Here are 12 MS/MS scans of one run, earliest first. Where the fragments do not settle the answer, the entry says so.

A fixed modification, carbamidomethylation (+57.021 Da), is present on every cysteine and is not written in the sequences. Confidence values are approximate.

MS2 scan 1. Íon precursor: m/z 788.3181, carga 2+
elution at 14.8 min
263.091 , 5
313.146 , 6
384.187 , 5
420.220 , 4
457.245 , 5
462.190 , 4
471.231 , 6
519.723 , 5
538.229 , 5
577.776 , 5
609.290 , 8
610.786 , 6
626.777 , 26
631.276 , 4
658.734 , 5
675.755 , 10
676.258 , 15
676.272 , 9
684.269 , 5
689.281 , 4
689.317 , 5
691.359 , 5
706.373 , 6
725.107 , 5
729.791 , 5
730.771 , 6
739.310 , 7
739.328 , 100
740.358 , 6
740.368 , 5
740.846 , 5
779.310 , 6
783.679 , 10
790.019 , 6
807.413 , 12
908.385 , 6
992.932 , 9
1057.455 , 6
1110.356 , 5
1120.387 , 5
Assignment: MEEETEVRES(+79.97)EK
Probability: 0.45
Alternatives: MEEET(+79.97)EVRESEK [0.10]
Positional isomers that this scan does not fully resolve.
Peak identities for the leading candidate:
y10-H3PO4 2+	609.290
p-H3PO4 2+	739.328
p-H2O 2+	779.310
y8	1057.455

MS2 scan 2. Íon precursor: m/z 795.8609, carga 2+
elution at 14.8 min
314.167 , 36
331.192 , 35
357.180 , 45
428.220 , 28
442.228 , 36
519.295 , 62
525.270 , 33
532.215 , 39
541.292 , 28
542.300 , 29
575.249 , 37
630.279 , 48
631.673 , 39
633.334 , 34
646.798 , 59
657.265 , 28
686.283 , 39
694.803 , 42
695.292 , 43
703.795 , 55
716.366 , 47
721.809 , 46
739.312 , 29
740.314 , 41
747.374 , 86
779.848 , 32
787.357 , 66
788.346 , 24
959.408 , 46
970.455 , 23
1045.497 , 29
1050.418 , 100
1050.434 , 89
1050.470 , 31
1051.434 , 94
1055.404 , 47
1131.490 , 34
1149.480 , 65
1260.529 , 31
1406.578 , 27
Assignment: LAEQVSSY(+79.97)NESKR
Probability: 0.99
Intensity explained: 46%; Backbone bonds with an ion: 7 of 12; Protein match: GPALPP motifs-containing protein 1 (GPALPP1, Q8IXQ4); Protein positions: 260-272
Peak identities:
b3	314.167
b4	442.228
y4	519.295
b5	541.292
y9 2+	575.249
y10-H2O 2+	630.279
y5	633.334
y11-H2O 2+	694.803
y11-NH3 2+	695.292
y11 2+	703.795
y12 2+	739.312
p-NH3 2+	787.357
y8	1050.418
b9-NH3	1055.404
y9-H2O	1131.490
y9	1149.480
y10-NH3	1260.529
y11	1406.578

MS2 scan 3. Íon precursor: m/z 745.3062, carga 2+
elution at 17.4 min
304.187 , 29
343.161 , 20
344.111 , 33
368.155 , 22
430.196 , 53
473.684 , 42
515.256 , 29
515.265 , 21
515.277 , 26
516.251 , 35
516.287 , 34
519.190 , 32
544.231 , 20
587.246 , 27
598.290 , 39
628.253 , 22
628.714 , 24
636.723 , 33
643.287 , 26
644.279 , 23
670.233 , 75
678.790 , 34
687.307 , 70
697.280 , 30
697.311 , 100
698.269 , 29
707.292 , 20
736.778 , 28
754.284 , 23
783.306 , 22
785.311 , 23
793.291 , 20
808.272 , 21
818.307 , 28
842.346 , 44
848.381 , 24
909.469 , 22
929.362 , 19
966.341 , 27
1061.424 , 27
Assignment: SLDNNYST(+79.97)PNER
Probability: 0.80
Alternatives: SLDNNYS(+79.97)TPNER [0.10]
Positional isomers that this scan does not fully resolve.
Protein match: Catenin delta-1 (CTNND1, O60716); Protein positions: 899-910
Peak identities for the leading candidate:
y6-H3PO4 2+	343.161
b4	430.196
y7 2+	473.684
y4	515.256
b5	544.231
y5-H3PO4	598.290
y10-NH3 2+	636.723
b6	707.292
p-NH3 2+	736.778
y6	783.306
y7-H3PO4	848.381

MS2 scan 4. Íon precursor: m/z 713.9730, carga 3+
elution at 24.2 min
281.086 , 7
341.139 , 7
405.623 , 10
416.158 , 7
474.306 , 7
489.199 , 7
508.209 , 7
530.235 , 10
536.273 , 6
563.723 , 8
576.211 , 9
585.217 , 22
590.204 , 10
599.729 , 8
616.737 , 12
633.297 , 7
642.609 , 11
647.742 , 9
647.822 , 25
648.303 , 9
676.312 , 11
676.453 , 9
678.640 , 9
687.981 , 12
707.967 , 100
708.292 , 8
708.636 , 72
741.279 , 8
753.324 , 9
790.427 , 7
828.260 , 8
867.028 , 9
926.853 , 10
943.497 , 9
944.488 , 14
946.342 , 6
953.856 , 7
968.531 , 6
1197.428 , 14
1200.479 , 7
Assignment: ESRDY(+79.97)DVDHPGEADSVLR
Probability: 0.85
Intensity explained: 37%; Backbone bonds with an ion: 5 of 17; Protein match: SURP and G-patch domain-containing protein 2 (SUGP2, Q8IX01); Protein positions: 187-204
Peak identities:
y4	474.306
b9-H2O 2+	590.204
b10 2+	647.742
y12 2+	647.822
p-H2O 3+	707.967
p-NH3 3+	708.292
b6-H2O	828.260
b16 2+	926.853
y9	943.497
b9	1197.428

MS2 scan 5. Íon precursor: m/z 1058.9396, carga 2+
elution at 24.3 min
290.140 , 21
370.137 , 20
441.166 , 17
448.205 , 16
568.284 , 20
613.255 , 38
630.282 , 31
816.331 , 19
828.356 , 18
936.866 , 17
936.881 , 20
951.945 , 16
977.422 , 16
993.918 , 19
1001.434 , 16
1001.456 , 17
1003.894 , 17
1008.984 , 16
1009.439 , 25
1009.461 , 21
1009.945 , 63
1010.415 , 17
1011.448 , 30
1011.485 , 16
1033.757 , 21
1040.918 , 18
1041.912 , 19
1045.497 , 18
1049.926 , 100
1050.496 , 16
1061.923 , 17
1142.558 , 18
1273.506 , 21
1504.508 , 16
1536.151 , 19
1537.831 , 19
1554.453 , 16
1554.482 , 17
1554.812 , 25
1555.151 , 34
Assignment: QNSGAATSEETLNDS(+79.97)LEDR
Probability: 0.50
Alternatives: QNSGAATSEET(+79.97)LNDSLEDR [0.05]
Positional isomers that this scan does not fully resolve.
Peak identities for the leading candidate:
b4-NH3	370.137
b5-NH3	441.166
b7-NH3	613.255
b7	630.282
b9-H2O	828.356
p-H3PO4 2+	1009.945
p-H2O 2+	1049.926

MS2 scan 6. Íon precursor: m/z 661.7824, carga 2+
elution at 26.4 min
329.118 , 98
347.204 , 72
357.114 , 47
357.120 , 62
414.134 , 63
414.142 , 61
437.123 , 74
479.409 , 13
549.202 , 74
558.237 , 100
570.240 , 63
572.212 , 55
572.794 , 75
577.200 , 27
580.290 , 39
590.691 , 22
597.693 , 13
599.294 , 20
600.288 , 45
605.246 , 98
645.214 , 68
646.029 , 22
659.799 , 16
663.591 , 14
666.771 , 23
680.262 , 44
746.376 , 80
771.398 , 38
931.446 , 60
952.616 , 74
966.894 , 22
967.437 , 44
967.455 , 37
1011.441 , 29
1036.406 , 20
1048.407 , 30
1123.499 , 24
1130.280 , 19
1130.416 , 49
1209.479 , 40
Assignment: LY(+79.97)GYFHDATR
Probability: 0.98
Intensity explained: 23%; Backbone bonds with an ion: 6 of 9; Protein match: Aurora kinase A (AURKA, O14965); Protein positions: 196-205
Peak identities:
y3	347.204
b2	357.120
b3	414.142
b4	577.200
y5	599.294
y9 2+	605.246
b9-H2O	1130.416
y9	1209.479

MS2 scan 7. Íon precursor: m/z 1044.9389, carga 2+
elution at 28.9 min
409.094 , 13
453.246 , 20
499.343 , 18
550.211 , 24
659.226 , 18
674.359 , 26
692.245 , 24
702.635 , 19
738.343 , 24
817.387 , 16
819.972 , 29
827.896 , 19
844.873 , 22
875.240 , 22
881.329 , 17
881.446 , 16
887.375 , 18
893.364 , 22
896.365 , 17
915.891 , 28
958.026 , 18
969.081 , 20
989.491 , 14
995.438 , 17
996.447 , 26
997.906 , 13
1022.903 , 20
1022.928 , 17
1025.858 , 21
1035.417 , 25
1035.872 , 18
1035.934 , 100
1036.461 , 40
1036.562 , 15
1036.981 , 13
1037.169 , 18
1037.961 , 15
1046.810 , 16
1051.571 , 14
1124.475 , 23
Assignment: EEYQQTWY(+79.97)HEGPNSLK
Probability: 0.85
Intensity explained: 24%; Backbone bonds with an ion: 4 of 15; Protein match: U4/U6 small nuclear ribonucleoprotein Prp4 (PRPF4, O43172); Protein positions: 160-175
Peak identities:
b4	550.211
int. QTWY(+79.97)	659.226
y8	881.446
y14 2+	915.891
p-H2O 2+	1035.934
y9	1124.475

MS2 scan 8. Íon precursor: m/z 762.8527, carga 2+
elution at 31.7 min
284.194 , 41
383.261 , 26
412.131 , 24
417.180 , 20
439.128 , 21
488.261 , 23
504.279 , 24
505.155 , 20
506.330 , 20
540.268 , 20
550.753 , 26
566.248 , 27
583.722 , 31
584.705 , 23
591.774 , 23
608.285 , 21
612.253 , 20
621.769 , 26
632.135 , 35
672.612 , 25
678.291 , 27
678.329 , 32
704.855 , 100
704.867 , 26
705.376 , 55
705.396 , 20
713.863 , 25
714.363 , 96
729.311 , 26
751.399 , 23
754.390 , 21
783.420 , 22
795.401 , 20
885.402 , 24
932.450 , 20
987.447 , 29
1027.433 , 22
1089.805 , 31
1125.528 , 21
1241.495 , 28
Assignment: GLIVY(+79.97)CVTS(+79.97)PKK
Probability: 0.80
Alternatives: GLIVY(+79.97)CVT(+79.97)SPKK [0.05]
Positional isomers that this scan does not fully resolve.
Protein match: Rap guanine nucleotide exchange factor 6 (RAPGEF6, Q8TEU7); Protein positions: 1486-1497
Peak identities for the leading candidate:
b3	284.194
b4	383.261
b5-H2O	608.285
y9-H2O 2+	612.253
p-H3PO4 2+	713.863
b7	885.402
y9	1241.495

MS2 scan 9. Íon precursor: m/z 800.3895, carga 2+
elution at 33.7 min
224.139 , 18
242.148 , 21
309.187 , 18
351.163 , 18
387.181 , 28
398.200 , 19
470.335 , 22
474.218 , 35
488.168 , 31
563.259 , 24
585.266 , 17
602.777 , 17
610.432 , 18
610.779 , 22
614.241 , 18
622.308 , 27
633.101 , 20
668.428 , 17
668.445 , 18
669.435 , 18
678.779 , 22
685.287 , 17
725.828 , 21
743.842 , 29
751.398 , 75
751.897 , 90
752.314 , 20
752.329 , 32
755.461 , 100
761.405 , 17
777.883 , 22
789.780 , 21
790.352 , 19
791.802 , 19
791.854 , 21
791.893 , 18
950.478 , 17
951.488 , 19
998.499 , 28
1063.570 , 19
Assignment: LGSESQY(+79.97)SPTPLLK
Probability: 0.80
Alternatives: LGSES(+79.97)QYSPTPLLK [0.10]; LGSESQYS(+79.97)PTPLLK [0.05]
Positional isomers that this scan does not fully resolve.
Protein match: Small subunit processome component 20 homolog (UTP20, O75691); Protein positions: 1191-1204
Peak identities for the leading candidate:
b4	387.181
y4	470.335
b5	474.218
y6	668.428
y13 2+	743.842
p-H3PO4 2+	751.398
p-H3PO4 2+ isotope	751.897
y7	755.461
y8	998.499

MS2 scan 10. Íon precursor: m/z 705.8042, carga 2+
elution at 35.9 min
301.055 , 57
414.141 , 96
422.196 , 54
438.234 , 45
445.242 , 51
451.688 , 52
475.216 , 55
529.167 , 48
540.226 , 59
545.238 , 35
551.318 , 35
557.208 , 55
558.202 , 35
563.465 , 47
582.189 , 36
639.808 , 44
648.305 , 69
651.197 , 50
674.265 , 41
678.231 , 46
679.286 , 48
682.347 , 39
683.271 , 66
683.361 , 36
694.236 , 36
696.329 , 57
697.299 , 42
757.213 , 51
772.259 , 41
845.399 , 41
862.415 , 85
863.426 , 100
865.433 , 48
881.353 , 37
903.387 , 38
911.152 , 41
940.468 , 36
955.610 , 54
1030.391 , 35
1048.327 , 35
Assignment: DPYT(+79.97)ATMIGFSK
Probability: 0.60
Alternatives: DPY(+79.97)TATMIGFSK [0.25]
Positional isomers that this scan does not fully resolve.
Protein match: TBC1 domain family member 15 (TBC1D15, Q8TC07); Protein positions: 241-252
Peak identities for the leading candidate:
y4	438.234
y5	551.318
y6	682.347
p-NH3 2+	697.299
b9	1030.391

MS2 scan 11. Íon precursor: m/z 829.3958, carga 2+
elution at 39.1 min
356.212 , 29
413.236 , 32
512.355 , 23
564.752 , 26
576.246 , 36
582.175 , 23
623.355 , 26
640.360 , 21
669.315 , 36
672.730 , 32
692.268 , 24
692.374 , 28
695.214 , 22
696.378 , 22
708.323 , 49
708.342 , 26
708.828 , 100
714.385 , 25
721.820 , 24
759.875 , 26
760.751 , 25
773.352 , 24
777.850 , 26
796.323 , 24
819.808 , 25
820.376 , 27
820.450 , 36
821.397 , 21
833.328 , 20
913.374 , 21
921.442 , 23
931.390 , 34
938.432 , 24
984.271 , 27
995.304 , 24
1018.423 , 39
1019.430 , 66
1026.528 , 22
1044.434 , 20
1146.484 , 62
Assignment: LEIGVQSVY(+79.97)EDVAR
Probability: 0.90
Intensity explained: 26%; Backbone bonds with an ion: 6 of 13; Protein match: Elongator complex protein 3 (ELP3, Q9H9T3); Protein positions: 243-256
Peak identities:
b3	356.212
b4	413.236
b6	640.360
y12 2+	708.323
p-H2O 2+	820.376
y7-H2O	913.374
y7	931.390
y8	1018.423
y9	1146.484

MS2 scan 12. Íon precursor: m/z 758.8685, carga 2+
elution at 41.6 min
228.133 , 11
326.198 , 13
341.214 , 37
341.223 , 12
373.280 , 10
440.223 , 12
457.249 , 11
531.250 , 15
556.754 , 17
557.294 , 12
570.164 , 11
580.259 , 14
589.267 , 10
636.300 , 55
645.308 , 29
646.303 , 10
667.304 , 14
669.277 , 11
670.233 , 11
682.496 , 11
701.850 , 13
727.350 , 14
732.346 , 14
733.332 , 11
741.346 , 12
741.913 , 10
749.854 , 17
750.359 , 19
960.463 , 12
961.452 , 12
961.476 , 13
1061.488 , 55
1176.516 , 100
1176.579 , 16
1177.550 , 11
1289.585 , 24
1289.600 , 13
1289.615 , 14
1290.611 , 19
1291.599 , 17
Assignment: NLLDTY(+79.97)NTELLK
Probability: 0.98
Intensity explained: 56%; Backbone bonds with an ion: 6 of 11; Protein match: Histone-lysine N-methyltransferase 2A (KMT2A, Q03164); Protein positions: 2819-2830
Peak identities:
b2	228.133
b3	341.214
y3	373.280
y8 2+	531.250
b5	557.294
y9-NH3 2+	580.259
y10-H2O 2+	636.300
y10 2+	645.308
y11 2+	701.850
p-H2O 2+	749.854
p-NH3 2+	750.359
y8	1061.488
y9	1176.516
y10	1289.600
y10 isotope	1290.611

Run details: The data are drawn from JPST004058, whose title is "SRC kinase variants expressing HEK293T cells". Taxon: Homo sapiens. Lysate digested with EasyPep Mini kit; phosphopeptides enriched with High-Select TiO2 kit; LC-MS/MS. The digest was prepared with trypsin.